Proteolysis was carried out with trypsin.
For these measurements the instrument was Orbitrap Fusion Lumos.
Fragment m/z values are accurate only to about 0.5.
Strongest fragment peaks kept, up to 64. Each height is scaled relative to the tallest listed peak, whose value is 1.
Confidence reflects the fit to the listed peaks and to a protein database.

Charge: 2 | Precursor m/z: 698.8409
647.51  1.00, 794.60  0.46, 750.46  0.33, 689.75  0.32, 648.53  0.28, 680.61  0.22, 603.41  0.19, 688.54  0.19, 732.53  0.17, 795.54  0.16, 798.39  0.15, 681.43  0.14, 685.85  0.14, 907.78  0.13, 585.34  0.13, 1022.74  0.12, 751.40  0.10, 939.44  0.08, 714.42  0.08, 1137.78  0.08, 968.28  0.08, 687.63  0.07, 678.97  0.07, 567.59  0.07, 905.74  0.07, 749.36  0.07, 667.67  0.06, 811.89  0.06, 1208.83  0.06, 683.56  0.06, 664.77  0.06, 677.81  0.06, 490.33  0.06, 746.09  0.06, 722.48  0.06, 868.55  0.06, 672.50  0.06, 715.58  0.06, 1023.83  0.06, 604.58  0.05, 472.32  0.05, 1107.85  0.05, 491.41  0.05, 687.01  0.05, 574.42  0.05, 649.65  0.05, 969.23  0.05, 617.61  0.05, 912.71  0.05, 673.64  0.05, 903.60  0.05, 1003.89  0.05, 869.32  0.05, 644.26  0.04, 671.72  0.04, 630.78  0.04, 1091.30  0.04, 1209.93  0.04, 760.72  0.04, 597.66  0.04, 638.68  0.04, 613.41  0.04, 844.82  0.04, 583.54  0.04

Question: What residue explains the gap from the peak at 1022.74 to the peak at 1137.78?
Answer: The distance between the peaks is 115.04, which fits the residue mass of aspartate (D), 115.03.

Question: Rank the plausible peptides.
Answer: TSADDLFPLFDR (prob. 0.99)

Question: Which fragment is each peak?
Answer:
647.51 y5
794.60 y6
750.46 b7
689.75 p-H2O 2+
648.53 y5 M+1
603.41 b6
732.53 b7-H2O
795.54 y6 M+1
907.78 y7
585.34 b6-H2O
1022.74 y8
751.40 b7 M+1
1137.78 y9
1208.83 y10
490.33 b5
722.48 a7
1023.83 y8 M+1
604.58 b6 M+1
472.32 b5-H2O
1209.93 y10 M+1

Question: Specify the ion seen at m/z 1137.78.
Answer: That's y9 at m/z 1137.78, in other words the last 9 residues (DDLFPLFDR), charge 1+.